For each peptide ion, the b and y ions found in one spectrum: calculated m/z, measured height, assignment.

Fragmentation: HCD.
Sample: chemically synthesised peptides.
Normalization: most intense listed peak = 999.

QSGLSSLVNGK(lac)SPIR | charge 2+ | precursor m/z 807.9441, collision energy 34
1486.822, 103 (y14)
1399.790, 252 (y13)
1342.769, 112 (y12)
1229.685, 822 (y11)
1142.653, 626 (y10)
1055.621, 426 (y9)
942.537, 862 (y8)
843.468, 999 (y7)
729.425, 311 (y6)
672.404, 72 (y5)
472.288, 231 (y4)
386.203, 97 (b4)
385.256, 200 (y3)
288.203, 35 (y2)
273.119, 196 (b3)
216.098, 286 (b2)
175.119, 406 (y1)

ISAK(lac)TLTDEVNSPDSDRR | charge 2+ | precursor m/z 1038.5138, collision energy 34
1174.545, 170 (y10)
981.972, 101 (y17++)
902.483, 148 (b8)
587.776, 704 (y10++)
573.324, 111 (b5)
533.279, 422 (y4)
523.255, 95 (y9++)
472.277, 259 (b4)
331.220, 999 (y2)
272.160, 167 (b3)
201.123, 109 (b2)
175.119, 968 (y1)

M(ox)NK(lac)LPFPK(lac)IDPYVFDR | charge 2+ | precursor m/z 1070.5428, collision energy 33
1678.884, 57 (y13)
1565.800, 812 (y12)
1468.747, 41 (y11)
1321.679, 352 (y10)
1224.626, 29 (y9)
1024.510, 70 (y8)
983.487, 95 (b15++)
911.426, 86 (y7)
852.439, 79 (b13++)
796.399, 999 (y6)
661.343, 75 (y10++)
575.286, 105 (b4)
536.283, 24 (y4)
462.202, 859 (b3)
437.214, 62 (y3)
290.146, 20 (y2)
262.086, 69 (b2)
175.119, 253 (y1)

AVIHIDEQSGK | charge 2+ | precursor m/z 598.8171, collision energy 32
1050.521, 9 (b10)
1026.521, 121 (y9)
913.437, 544 (y8)
906.468, 52 (b8)
778.409, 99 (b7)
776.378, 556 (y7)
663.294, 298 (y6)
649.367, 93 (b6)
563.299, 62 (y10++)
548.267, 124 (y5)
513.764, 319 (y9++)
457.222, 999 (y8++)
453.738, 4 (b8++)
419.225, 68 (y4)
291.166, 250 (y3)
284.197, 45 (b3)
204.134, 167 (y2)
171.113, 339 (b2)
147.113, 430 (y1)